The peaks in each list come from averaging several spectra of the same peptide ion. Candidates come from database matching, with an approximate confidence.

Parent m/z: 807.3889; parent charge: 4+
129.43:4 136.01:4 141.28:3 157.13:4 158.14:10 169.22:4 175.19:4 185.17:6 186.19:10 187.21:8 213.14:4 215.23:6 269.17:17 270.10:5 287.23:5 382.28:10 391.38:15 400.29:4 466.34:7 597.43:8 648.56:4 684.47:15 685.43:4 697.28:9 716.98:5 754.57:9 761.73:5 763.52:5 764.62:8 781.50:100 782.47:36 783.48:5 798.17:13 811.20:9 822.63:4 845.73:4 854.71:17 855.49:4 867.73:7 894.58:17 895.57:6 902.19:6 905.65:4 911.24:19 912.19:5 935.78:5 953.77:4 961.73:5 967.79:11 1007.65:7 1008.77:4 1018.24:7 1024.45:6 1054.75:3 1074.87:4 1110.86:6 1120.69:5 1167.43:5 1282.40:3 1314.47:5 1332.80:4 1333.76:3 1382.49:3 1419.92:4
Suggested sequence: NATLLSPTM(ox)YHFYHDSPDLLLPSMGFSR (0.99)
Modifications: oxidation on M9
Calculated mass: 3225.5263 Da
Intensity explained: 57%
Bonds covered: 13 of 27
Stretches of unproven order: N1-A2, L5-D15, P17-D18, G25-S27
Matched peaks: 781.50: y7, 782.47: y7 isotope, 269.17: b3-H2O, 894.58: y8, 684.47: y6, 391.38: y7^2+ or y3-H2O, 186.19: b2, 158.14: a2 or y1-NH3, 382.28: b4-H2O, 697.28: b12^2+ or b18-H2O^3+, 597.43: y5, 1007.65: y9, 466.34: y4, 1110.86: b19^2+, 287.23: b3, 763.52: y7-H2O, 1120.69: y10, 169.22: b2-NH3, 175.19: y1, 685.43: y6 isotope, 1332.80: y12, 1419.92: y13, 1008.77: y9 isotope, 400.29: b4, 1333.76: y12 isotope

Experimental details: Source organism: Zea mays. The method of fragmentation was HCD. Fragment tolerance: 0.5 m/z.